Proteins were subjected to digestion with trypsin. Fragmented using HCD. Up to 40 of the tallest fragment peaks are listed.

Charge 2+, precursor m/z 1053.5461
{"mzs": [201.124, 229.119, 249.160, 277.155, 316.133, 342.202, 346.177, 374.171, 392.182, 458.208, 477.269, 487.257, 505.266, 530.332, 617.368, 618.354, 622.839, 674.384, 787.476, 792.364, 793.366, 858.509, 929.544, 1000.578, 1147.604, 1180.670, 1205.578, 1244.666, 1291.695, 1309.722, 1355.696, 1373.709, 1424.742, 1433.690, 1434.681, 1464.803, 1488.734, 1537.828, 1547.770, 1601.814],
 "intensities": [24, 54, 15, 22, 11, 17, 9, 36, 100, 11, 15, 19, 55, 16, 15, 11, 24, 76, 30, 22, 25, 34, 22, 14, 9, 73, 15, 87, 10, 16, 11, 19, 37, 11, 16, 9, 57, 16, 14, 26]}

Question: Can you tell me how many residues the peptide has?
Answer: It contains 20 residues.

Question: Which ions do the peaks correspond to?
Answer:
201.12 a2
229.12 b2
249.16 YL-CO internal
277.16 YL internal
316.13 PM(+15.99)A internal
342.20 LID internal
374.17 b3-H2O
392.18 b3
458.21 PM(+15.99)AAA internal
477.27 a4
487.26 b4-H2O
505.27 b4
530.33 y5
617.37 y6
618.35 b5
622.84 y13++
674.38 y7
787.48 y8
858.51 y9
929.54 y10
1000.58 y11
1147.60 y12
1180.67 y13-CH4SO
1244.67 y13
1355.70 y14-H2O
1373.71 y14
1424.74 y15-CH4SO
1488.73 y15
1537.83 y16-CH4SO
1601.81 y16

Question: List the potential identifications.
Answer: EVYLIDEPM(+15.99)AAAIGSGLNVK - 0.99

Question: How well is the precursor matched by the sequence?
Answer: Theory gives m/z 1053.5430; the error is then +2.9 ppm.

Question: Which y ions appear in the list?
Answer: y5, y6, y7, y8, y9, y10, y11, y12, y13, y14, y15 and y16.

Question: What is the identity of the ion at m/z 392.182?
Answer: m/z: 392.182 | Ion: b3 | Description: the first 3 residues (EVY), charge 1+

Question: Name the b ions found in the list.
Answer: b2, b3, b4 and b5.